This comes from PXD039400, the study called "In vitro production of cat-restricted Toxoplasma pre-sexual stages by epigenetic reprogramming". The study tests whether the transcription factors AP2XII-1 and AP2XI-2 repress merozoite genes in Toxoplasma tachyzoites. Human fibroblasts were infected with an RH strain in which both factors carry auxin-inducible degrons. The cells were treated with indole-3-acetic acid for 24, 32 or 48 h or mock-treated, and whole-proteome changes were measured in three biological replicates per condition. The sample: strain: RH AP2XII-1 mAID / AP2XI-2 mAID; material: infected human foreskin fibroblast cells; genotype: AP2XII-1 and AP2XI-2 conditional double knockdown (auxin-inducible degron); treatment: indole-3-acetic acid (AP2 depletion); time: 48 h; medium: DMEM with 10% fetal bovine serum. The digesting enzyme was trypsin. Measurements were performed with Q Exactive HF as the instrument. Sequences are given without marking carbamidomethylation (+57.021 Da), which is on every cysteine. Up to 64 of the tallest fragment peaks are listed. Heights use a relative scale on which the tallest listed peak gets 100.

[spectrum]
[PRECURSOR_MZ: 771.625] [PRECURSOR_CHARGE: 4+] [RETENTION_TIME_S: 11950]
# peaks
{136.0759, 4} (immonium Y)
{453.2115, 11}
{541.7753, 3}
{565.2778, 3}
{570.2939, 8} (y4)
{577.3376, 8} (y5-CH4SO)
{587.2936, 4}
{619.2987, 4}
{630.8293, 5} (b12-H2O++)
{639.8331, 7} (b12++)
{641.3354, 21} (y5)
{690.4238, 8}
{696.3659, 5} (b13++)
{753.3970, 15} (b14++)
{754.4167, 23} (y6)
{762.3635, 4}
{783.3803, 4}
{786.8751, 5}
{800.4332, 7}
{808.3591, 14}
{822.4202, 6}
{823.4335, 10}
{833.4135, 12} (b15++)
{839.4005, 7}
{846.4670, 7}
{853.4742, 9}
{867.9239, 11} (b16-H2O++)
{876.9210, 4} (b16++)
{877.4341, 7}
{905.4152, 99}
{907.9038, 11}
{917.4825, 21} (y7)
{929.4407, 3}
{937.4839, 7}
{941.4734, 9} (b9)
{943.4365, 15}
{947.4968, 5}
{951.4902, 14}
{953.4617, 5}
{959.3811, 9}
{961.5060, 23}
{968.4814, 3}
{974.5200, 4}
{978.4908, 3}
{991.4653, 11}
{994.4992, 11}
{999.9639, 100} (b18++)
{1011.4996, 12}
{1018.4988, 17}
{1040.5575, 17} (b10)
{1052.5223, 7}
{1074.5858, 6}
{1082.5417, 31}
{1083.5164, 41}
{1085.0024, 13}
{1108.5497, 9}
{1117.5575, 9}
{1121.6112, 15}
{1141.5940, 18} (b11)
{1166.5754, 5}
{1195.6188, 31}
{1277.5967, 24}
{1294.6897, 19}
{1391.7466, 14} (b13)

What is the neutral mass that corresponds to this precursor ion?
Take the m/z, subtract 1.00728, multiply what remains by 4, and you get 3082.471 Da.

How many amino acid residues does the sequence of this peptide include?
Residue count: 27.

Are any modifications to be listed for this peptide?
The answer is yes: oxidation on M25.

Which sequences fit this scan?
  IAMSRPDVAVTHINCSMDPAYIAYM[+15.9949]LK (prob. 99%)
Probable co-eluting peptide: KPADLEEIDALVIPGGESTAMR, 3+, precursor 771.40. Ions: y5 565.28, y8 808.36, y9 905.42, b9 1011.50, y10 1018.50, b10 1082.54, b11 1195.62, b12 1294.69